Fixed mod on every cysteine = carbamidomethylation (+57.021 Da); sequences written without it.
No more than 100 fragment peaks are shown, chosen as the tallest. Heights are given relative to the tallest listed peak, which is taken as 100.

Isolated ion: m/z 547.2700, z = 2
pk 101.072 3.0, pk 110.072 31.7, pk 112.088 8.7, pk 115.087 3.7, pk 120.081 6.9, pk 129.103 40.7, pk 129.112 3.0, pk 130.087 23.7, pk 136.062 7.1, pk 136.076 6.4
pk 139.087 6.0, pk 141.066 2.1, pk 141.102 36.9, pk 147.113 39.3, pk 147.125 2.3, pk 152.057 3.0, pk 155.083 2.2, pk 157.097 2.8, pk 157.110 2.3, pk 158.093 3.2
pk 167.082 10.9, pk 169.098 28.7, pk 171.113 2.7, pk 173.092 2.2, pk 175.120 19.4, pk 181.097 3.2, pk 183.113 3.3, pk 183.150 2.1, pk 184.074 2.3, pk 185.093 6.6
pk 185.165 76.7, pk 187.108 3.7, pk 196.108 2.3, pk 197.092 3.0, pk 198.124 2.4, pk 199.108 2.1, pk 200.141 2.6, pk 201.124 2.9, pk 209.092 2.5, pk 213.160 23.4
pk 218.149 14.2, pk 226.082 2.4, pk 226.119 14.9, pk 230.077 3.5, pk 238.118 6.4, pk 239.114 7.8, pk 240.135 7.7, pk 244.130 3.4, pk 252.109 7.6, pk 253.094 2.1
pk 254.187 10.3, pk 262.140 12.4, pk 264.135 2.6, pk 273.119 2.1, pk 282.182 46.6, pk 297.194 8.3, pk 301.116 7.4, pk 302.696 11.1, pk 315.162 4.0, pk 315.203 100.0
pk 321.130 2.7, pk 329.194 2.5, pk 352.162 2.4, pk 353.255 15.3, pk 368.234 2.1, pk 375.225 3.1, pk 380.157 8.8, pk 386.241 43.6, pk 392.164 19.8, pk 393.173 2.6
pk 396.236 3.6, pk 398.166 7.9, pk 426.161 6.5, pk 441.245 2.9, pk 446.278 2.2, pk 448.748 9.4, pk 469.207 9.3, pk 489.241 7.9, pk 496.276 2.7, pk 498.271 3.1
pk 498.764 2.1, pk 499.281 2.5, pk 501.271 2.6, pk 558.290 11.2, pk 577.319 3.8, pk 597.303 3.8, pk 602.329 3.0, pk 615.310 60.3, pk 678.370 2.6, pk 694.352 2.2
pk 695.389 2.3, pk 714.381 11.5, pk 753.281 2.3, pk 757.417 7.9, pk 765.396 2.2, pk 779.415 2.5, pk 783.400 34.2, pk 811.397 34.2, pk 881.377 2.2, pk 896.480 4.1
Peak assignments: 147.113: y1+ +K, 218.149: y2+ +A, 315.203: y3+ +P, 386.241: y4+ +A, 501.271: y5+ +D, 558.290: y6+ +G, 615.310: y7+ +G, 714.381: y8+ +V, 881.377: y9+ +S(+79.97), 213.160: b2+ +VL, 380.157: b3+ +S(+79.97), 129.103: y1-H2O+, 130.087: y1-NH3+, 200.141: y2-H2O+, 201.124: y2-NH3+, 297.194: y3-H2O+, 597.303: y7-H2O+, 783.400: y9-H3PO4+, 896.480: y10-H3PO4+, 448.748: y10-H3PO4++, 282.182: b3-H3PO4+, 185.165: a2+, 352.162: a3+, 141.102: int. AP-CO, 157.097: int. VG, 169.098: int. AP, 230.077: int. GGD, 240.135: int. APA, 301.116: int. GGDA
Best match: VLS(+79.97)VGGDAPAK - very strong
Mods: phosphorylation on S3
Monoisotopic mass: 1092.5216 Da
Mass error: +3.5 ppm
Matched intensity: 62%
Bond coverage: 9 of 10
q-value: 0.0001
Protein: Elongation factor 1-alpha (NCU04790, V5IKU8)
Location: 176-186
Organism: Neurospora crassa
Measured neutral mass: 1092.525 Da
Order taken from the database: V1-L2

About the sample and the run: The sample was prepared from Neurospora crassa. Conditions of this sample: strain: FGSC 2489; genotype: wild type; medium: Vogel's salts, pre-grown on 2% sucrose; treatment: D-xylose; dose: 2 mM; time: 2 minute; extract: IMAC phosphopeptide enrichment. The peptides result from digestion with trypsin. Recorded on Q Exactive.